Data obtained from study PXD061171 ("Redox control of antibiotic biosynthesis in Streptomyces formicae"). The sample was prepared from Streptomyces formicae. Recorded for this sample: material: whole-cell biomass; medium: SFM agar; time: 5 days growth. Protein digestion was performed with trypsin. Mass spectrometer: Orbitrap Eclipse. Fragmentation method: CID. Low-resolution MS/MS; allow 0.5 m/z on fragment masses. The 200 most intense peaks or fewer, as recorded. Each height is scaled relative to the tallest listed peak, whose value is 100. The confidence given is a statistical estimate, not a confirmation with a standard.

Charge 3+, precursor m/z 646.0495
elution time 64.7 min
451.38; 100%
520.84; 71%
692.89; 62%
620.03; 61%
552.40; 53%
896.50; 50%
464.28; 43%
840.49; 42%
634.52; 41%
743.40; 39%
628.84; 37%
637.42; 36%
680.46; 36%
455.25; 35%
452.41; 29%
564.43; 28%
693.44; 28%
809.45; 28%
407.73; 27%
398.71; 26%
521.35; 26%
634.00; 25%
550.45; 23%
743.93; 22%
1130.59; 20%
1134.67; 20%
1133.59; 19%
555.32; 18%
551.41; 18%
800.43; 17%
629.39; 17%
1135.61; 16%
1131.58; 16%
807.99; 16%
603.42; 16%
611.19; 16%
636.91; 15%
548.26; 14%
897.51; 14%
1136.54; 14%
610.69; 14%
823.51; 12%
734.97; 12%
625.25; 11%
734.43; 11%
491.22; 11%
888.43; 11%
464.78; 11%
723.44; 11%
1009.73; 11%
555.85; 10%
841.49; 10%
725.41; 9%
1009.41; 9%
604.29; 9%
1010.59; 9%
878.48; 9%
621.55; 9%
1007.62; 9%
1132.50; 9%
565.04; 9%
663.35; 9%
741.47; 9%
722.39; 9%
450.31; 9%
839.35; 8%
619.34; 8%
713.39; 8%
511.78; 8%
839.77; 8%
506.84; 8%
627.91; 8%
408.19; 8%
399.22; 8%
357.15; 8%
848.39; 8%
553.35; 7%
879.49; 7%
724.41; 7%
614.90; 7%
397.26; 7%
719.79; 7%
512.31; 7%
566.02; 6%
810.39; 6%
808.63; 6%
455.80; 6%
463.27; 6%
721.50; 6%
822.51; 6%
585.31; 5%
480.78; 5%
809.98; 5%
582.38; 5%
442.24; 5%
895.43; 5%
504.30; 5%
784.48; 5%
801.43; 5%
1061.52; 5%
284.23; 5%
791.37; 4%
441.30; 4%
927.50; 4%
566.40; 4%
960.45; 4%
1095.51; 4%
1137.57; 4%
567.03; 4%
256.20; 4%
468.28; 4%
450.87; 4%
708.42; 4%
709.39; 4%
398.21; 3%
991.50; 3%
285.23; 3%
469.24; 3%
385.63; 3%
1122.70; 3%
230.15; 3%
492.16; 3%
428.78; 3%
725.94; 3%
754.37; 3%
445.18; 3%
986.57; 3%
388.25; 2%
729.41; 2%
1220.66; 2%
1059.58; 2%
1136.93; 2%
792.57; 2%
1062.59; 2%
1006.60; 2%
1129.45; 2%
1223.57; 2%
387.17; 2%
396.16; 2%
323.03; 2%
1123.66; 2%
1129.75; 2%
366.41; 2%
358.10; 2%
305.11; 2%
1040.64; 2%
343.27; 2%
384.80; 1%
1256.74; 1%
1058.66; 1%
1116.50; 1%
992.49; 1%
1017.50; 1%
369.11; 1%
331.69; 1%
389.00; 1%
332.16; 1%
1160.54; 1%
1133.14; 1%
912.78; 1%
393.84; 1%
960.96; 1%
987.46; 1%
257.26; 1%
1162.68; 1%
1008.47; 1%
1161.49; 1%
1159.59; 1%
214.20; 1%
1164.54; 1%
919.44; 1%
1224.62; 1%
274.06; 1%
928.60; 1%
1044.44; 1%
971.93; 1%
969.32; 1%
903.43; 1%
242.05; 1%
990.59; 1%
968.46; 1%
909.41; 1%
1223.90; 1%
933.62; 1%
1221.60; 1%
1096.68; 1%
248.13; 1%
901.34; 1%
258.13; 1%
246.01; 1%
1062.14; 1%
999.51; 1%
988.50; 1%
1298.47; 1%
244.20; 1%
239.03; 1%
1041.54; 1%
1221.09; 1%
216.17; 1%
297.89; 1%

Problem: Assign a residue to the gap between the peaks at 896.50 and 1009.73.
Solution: Difference 113.23, in line with leucine or isoleucine (L/I) (residue mass 113.08).

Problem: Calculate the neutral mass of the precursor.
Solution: That works out to 1935.127 Da: (m/z − 1.00728) × 3.

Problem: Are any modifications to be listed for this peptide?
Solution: Yes. Modification entry: a TMTpro tag on the N-terminus and a TMTpro tag on K12.

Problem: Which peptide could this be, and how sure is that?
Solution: (+304.21)-SALHTIISEQTK(+304.21) (0.99)

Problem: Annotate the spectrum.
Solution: 451.38 y1, 520.84 b7++, 692.89 b10++, 620.03 b9-H2O++, 552.40 y2, 896.50 y5, 464.28 b6++, 743.40 b11++, 628.84 b9++, 680.46 y3, 455.25 b6-H2O++, 452.41 y1 13C, 564.43 b8++, 809.45 y4, 407.73 b5++, 555.32 b8-H2O++, 897.51 y5 13C, 734.43 b11-H2O++, 1009.73 y6, 878.48 y5-H2O, 713.39 b4, 553.35 y2 13C, 463.27 b2, 927.50 b6, 1122.70 y7, 1123.66 y7 13C, 928.60 b6 13C

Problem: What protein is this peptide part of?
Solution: Extracellular ribonuclease Bsn (KY5_6584c, A0A291QJ55), residues 65 to 76.

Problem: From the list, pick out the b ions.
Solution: b2, b4, b5, b6, b7, b8, b9, b10 and b11.

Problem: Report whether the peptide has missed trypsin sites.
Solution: There are none.

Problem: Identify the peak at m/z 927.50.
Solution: You are looking at b6 at m/z 927.50, which corresponds to the first 6 residues (SALHTI), charge 1+.